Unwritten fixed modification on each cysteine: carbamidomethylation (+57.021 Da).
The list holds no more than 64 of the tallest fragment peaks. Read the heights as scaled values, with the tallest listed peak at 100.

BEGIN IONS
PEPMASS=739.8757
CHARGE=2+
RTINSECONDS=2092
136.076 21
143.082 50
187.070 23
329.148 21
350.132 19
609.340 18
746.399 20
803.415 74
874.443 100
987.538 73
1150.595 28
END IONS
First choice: AAGEYLAGHTSFVR
Estimated confidence: high
Could also be: -
PTMs: none
Calculated monoisotopic mass: 1477.7314 Da
Mass error: +3.7 ppm
Intensity explained: 100%
Cleavages seen: 7 of 13
Precursor neutral mass: 1477.737 Da
Residues whose order the peaks leave open: G3-E4, T10-R14
Peak assignments:
136.076  imm. Y
143.082  b2
187.070  internal-GE
329.148  b4
350.132  internal-GEY
609.340  y5
746.399  y6
803.415  y7
874.443  y8
987.538  y9
1150.595  y10

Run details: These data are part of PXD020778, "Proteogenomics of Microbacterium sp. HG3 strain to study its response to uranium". The sample material stems from Microbacterium sp. The sample: strain: HG3. Proteins were subjected to digestion with trypsin. The instrument in this experiment was Q Exactive HF.